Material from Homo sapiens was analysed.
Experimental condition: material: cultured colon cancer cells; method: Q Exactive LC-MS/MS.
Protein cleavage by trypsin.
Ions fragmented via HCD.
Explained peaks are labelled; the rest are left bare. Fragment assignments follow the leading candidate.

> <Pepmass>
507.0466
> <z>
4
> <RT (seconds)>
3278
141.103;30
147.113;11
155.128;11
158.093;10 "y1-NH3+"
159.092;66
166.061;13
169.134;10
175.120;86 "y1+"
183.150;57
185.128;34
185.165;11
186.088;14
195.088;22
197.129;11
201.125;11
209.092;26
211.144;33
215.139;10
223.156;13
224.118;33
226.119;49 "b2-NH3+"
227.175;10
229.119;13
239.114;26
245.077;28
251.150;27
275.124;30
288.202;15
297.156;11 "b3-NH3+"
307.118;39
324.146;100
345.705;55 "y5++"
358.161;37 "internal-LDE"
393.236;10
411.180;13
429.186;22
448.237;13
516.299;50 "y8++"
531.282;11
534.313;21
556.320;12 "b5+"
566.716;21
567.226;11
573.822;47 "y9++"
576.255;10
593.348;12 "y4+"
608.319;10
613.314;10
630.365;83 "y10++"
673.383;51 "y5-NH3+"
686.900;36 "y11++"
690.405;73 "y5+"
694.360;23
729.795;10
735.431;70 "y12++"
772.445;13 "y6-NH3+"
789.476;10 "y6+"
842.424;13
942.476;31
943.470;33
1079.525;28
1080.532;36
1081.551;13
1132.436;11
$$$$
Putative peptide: KNANKPLLDEIVPVYRR
Probability: 0.99
Modified residues: none; Molecular formula: C91H153N27O25; Cleavages seen: 9 of 16; Protein match: Golgi resident protein GCP60 (ACBD3, Q9H3P7); Protein positions: 469-485; Protein's organism: Homo sapiens; Observed mass: 2024.157 Da; Order taken from the database: K1-K5, E10-I11, V14-R16